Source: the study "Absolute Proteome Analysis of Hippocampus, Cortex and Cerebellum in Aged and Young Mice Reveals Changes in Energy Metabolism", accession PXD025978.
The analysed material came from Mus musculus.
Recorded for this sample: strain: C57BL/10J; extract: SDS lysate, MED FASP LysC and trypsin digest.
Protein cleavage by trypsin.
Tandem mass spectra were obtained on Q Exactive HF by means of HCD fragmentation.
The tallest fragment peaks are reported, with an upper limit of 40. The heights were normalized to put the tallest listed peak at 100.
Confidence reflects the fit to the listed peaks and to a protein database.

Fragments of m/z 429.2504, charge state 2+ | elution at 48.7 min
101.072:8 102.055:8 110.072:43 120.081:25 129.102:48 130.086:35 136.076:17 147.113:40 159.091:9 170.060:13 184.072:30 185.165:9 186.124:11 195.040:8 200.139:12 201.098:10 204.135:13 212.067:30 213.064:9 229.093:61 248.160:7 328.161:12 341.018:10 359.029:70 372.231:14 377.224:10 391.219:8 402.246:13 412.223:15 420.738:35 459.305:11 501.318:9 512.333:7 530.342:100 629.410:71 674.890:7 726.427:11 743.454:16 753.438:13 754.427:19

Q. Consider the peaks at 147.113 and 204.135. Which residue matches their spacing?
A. Measured gap 57.022 versus residue mass 57.021: a match to glycine (G).

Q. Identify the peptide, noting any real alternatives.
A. NNVARVGK [near certain, 99%]

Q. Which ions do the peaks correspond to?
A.
y1-H2O: 129.10
y1-NH3: 130.09
y1: 147.11
y2-H2O: 186.12
a2: 201.10
y2: 204.14
b2-NH3: 212.07
b2: 229.09
b3: 328.16
y7++: 372.23
p-NH3++: 420.74
y4: 459.31
y5: 530.34
y6: 629.41
y7-NH3: 726.43
y7: 743.45

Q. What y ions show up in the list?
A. y1, y2, y4, y5, y6 and y7.

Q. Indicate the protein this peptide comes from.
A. 4-aminobutyrate aminotransferase, mitochondrial (Abat, P61922), residues 406 to 413.

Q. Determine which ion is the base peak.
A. The identity of the m/z 530.342 peak is y5: the last 5 residues (ARVGK), charge 1+.